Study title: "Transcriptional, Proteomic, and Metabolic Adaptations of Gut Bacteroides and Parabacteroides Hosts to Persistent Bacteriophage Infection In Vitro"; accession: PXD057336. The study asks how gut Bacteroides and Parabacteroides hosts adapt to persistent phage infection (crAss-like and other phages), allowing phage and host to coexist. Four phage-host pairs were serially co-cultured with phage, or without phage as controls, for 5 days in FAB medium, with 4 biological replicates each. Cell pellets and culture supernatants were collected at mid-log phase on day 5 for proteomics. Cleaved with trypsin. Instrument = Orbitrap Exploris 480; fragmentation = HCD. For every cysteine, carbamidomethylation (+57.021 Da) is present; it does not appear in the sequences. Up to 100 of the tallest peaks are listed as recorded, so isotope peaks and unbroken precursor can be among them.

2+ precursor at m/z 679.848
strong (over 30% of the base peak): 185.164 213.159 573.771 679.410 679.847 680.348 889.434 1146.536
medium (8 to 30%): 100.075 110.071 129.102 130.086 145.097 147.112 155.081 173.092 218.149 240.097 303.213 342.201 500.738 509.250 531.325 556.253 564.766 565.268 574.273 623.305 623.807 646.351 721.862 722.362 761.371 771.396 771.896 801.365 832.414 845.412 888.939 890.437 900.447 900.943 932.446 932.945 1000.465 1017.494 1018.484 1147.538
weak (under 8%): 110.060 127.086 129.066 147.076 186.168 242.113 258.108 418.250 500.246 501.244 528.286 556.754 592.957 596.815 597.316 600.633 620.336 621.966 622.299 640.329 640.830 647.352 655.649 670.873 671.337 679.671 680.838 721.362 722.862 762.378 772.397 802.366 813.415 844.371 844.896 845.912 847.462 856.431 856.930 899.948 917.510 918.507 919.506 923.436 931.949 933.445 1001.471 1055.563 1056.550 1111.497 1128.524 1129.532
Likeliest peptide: LVEQGADDIDRK (very high)
Elemental formula: C56H95N17O22
Intensity explained: 60%
Backbone bonds with an ion: 10 of 11
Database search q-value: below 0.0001
Order taken from the database: I9-D10
Explained peaks: precursor^2 (679.847); precursor^2 13C (680.348); y8 (889.434); a2 (185.164); y10 (1146.536); b2 (213.159); y10^2 (573.771); y10-H2O^2 (564.766); y1-H2O (129.102); y9 (1017.494); y8 13C (890.437); y10 13C (1147.538); y1 (147.112); y11^2 (623.305); y10^2 13C (574.273); y10-H2O^2 13C (565.268); y6 (761.371); y2 (303.213); y9-NH3 (1000.465); y5 (646.351); y9-NH3^2 (500.738); y7 (832.414); EQ-H2O internal (240.097); y1-NH3 (130.086); b3 (342.201); y4 (531.325); y9^2 (509.250); y11^2 13C (623.807); EQ internal (258.108); y10-H2O (1128.524); precursor-NH3^2 (671.337); y10-H2O 13C (1129.532); GA internal (129.066); y9-NH3 13C (1001.471); y9-H2O^2 (500.246); y6 13C (762.378); b9-H2O (923.436); a2 13C (186.168); y9-NH3^2 13C (501.244); y5 13C (647.352)